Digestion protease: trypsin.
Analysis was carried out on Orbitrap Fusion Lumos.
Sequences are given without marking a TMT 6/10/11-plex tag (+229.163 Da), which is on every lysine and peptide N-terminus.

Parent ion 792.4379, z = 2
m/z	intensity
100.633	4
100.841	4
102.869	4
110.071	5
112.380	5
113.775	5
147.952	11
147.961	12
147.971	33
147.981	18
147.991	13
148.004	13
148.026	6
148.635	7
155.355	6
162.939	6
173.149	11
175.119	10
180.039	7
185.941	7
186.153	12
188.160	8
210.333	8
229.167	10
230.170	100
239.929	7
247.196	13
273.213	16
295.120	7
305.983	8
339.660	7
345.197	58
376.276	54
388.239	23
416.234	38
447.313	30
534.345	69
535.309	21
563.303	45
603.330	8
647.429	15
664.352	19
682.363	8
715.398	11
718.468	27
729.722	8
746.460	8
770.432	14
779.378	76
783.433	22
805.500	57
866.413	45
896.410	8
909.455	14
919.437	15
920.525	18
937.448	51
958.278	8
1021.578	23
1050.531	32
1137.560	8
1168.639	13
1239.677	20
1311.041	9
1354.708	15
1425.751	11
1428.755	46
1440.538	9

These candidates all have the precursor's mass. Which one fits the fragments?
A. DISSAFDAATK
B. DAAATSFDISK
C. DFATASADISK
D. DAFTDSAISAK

D
Matched b and y ions: 3 for A, 5 for B, 7 for C and 19 for D.

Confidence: 0.99
Matched peaks: intact tag at 230.170, b5 at 779.378, y3 at 534.345, b1 at 345.197, y6 at 805.500, y1 at 376.276, b7 at 937.448, b6 at 866.413, b3 at 563.303, b2 at 416.234, b8 at 1050.531, y2 at 447.313, y5 at 718.468, y8 at 1021.578, a2 at 388.239, precursor-H2O++ at 783.433, a3 at 535.309, y10 at 1239.677, b4 at 664.352, y7 at 920.525, y4 at 647.429, b7-H2O at 919.437, a7 at 909.455, y9 at 1168.639, b9 at 1137.560